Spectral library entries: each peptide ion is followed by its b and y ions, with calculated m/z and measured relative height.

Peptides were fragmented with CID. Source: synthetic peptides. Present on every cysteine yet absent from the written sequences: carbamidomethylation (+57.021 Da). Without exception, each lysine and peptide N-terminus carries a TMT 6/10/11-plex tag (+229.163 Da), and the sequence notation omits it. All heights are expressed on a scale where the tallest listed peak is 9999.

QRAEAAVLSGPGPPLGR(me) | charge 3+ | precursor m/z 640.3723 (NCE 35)
(189.135,200)[y1] (228.650,300)[y4 2+] (246.156,200)[y2] (257.669,300)[b2 2+] (277.176,2300)[y5 2+]
(293.187,100)[b3 2+] (305.687,100)[y6 2+] (354.214,3100)[y7 2+] (358.229,1100)[b1] (359.240,500)[y3]
(382.724,1200)[y8 2+] (393.227,500)[b5 2+] (426.240,300)[y9 2+] (428.746,1999)[b6 2+] (456.293,1400)[y4]
(478.280,4699)[b7 2+] (482.782,500)[y10 2+] (514.330,200)[b2] (532.317,200)[y11 2+] (534.822,9999)[b8 2+]
(553.346,4199)[y5] (578.338,4699)[b9 2+] (585.367,600)[b3] (603.354,500)[y13 2+] (606.849,9901)[b10 2+]
(610.367,3100)[y6] (655.375,600)[b11 2+] (667.875,300)[y14 2+] (683.886,4099)[b12 2+] (703.394,100)[y15 2+]
(707.420,6899)[y7] (714.410,200)[b4] (732.412,600)[b13 2+] (764.441,4299)[y8] (780.938,300)[b14 2+]
(781.444,300)[y16 2+] (785.447,300)[b5] (837.480,900)[b15 2+] (851.473,5800)[y9] (856.484,900)[b6]
(865.991,1500)[b16 2+] (955.552,2199)[b7] (964.557,1300)[y10] (1063.626,200)[y11] (1068.636,1300)[b8]
(1155.668,900)[b9] (1205.700,400)[y13] (1212.690,1200)[b10] (1366.764,100)[b12]

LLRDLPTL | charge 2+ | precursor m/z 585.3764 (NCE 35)
(233.150,400)[y2] (330.202,1600)[y3] (343.254,800)[b1] (364.237,9999)[b4 2+] (420.779,1300)[b5 2+]
(443.286,1899)[y4] (456.338,900)[b2] (469.305,1700)[b6 2+] (519.829,2500)[b7 2+] (558.313,200)[y5]
(612.439,300)[b3] (714.414,200)[y6] (727.466,3899)[b4] (827.499,1100)[y7] (840.550,1200)[b5]
(1038.651,200)[b7]

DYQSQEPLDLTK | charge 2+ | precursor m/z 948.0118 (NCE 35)
(345.197,1400)[b1] (376.276,1800)[y1] (477.323,1400)[y2] (508.260,1000)[b2] (590.407,8197)[y3]
(636.319,2300)[b3] (705.434,1500)[y4] (723.351,1300)[b4] (818.518,300)[y5] (851.410,2500)[b5]
(915.571,9999)[y6] (980.452,6801)[b6] (1044.614,1800)[y7] (1077.505,300)[b7] (1172.672,700)[y8]
(1190.589,900)[b8] (1259.704,2099)[y9] (1305.616,7201)[b9] (1387.763,400)[y10] (1418.700,900)[b10]
(1519.748,700)[b11] (1550.826,1300)[y11]

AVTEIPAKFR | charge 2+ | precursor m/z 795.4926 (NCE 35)
(301.207,2900)[b1] (400.276,2600)[b2] (424.271,300)[y5 2+] (480.813,700)[y6 2+] (501.323,1999)[b3]
(545.335,100)[y7 2+] (595.858,1000)[y8 2+] (630.366,8598)[b4] (634.903,1300)[b8 2+] (645.393,1400)[y9 2+]
(679.445,700)[y3] (708.437,1899)[b9 2+] (743.450,7099)[b5] (750.482,1700)[y4] (840.503,400)[b6]
(847.535,9999)[y5] (911.540,700)[b7] (960.619,4199)[y6] (1089.662,2199)[y7] (1190.709,6098)[y8]
(1268.798,200)[b8] (1289.778,3401)[y9] (1415.866,1200)[b9]

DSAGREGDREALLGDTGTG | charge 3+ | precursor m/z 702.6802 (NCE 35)
(345.197,2142)[b1] (358.698,1429)[b5 2+] (509.244,9999)[b8 2+] (651.815,1429)[b10 2+] (743.876,714)[b12 2+]
(800.418,714)[b13 2+] (837.906,714)[y17 2+] (881.422,3570)[y18 2+] (886.442,2142)[b15 2+] (965.477,1429)[b17 2+]
(1089.553,3570)[y11]

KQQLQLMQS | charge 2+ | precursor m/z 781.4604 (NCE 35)
(478.233,100)[y4] (478.818,800)[b4 2+] (542.848,6000)[b5 2+] (587.428,500)[b1] (599.390,7997)[b6 2+]
(664.910,6401)[b7 2+] (715.487,1800)[b2] (719.376,100)[y6] (728.939,9999)[b8 2+] (843.545,500)[b3]
(956.629,800)[b4] (1084.688,1000)[b5] (1197.772,800)[b6] (1328.812,500)[b7]

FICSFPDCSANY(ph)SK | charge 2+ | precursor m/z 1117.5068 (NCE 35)
(376.276,3000)[y1] (377.239,2500)[b1] (463.308,1100)[y2] (490.323,2700)[b2] (627.257,200)[y8 2+]
(650.353,2500)[b3] (675.784,500)[y9 2+] (706.337,700)[y3] (737.385,3100)[b4] (749.318,300)[y10 2+]
(792.834,100)[y11 2+] (820.380,1700)[y4] (872.849,200)[y12 2+] (884.454,8500)[b5] (891.417,1800)[y5]
(978.450,2300)[y6] (981.507,600)[b6] (1096.533,9701)[b7] (1138.480,1300)[y7] (1253.507,1800)[y8]
(1256.564,1500)[b8] (1343.596,700)[b9] (1350.560,9999)[y9] (1414.633,700)[b10] (1497.628,900)[y10]
(1528.676,700)[b11] (1584.660,1800)[y11] (1744.691,700)[y12] (1771.706,300)[b12] (1857.775,700)[y13]
(1858.738,900)[b13]

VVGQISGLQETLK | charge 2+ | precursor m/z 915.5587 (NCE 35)
(329.239,3601)[b1] (376.276,3501)[y1] (428.307,3200)[b2] (485.328,1999)[b3] (489.360,1899)[y2]
(590.407,4099)[y3] (613.387,7699)[b4] (701.909,600)[y11 2+] (719.450,2400)[y4] (726.471,5297)[b5]
(751.443,200)[y12 2+] (813.503,3200)[b6] (847.509,3100)[y5] (870.525,2099)[b7] (960.593,1300)[y6]
(983.609,3000)[b8] (1017.614,4399)[y7] (1104.646,9999)[y8] (1111.667,1999)[b9] (1217.730,3701)[y9]
(1240.710,2600)[b10] (1341.758,1600)[b11] (1345.789,900)[y10] (1402.810,4899)[y11] (1454.842,1300)[b12]
(1501.879,4799)[y12]